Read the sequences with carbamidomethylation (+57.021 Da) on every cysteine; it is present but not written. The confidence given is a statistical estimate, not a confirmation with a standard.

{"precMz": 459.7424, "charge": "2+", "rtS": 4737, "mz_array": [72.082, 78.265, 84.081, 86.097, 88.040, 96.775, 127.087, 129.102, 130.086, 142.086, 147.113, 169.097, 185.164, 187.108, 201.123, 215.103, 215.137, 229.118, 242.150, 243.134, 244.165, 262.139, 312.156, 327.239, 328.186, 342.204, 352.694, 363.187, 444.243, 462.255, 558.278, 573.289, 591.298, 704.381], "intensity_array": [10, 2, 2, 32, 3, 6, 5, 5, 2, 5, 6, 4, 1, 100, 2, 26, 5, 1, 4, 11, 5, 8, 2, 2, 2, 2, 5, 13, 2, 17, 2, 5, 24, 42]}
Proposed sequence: DVIEVTDK (confident, 99%)
Formula: C39H67N9O16; Theoretical neutral mass: 917.4706 Da; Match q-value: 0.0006; Precursor neutral mass: 917.470 Da; Order not fixed by the main ion series: D1-V2
Marked peaks: Imm-V = 72.082; Imm-K-NH3 = 84.081; Imm-L/I = 86.097; a1 = 88.040; y1-H2O = 129.102; y1-NH3 = 130.086; y1 = 147.113; a2 = 187.108; VT internal = 201.123; b2 = 215.103; IE-CO internal = 215.137; EV internal = 229.118; IE internal = 243.134; y2 = 262.139; b3 = 328.186; VIE internal = 342.204; y6 2+ = 352.694; y3 = 363.187; y4-H2O = 444.243; y4 = 462.255; y5-H2O = 573.289; y5 = 591.298; y6 = 704.381

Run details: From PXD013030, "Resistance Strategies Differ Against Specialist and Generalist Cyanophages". Sample details: organism: Synechococcus; treatment: cyanophage infection. The protein sample was treated with trypsin for digestion. The instrument was Q Exactive, and the fragmentation method was HCD.